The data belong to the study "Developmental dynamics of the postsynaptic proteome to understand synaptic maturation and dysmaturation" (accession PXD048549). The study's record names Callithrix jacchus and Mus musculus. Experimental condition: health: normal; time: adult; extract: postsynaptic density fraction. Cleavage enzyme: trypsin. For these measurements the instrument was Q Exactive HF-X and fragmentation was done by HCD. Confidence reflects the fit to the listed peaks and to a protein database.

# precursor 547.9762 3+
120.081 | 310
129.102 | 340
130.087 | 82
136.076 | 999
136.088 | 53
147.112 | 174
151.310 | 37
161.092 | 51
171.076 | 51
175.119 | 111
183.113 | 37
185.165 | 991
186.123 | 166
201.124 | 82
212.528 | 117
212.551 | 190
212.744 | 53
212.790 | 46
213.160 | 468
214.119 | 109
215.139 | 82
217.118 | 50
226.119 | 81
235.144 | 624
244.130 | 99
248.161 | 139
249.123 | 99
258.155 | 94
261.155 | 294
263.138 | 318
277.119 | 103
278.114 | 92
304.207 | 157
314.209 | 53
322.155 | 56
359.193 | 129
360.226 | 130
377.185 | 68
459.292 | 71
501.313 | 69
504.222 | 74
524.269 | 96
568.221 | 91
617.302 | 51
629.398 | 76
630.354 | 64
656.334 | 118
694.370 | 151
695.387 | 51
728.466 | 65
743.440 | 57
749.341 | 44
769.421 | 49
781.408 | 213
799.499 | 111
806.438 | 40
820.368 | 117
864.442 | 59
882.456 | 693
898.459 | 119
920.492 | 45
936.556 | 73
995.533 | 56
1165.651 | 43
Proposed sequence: no confident match
Precursor neutral mass: 1640.907 Da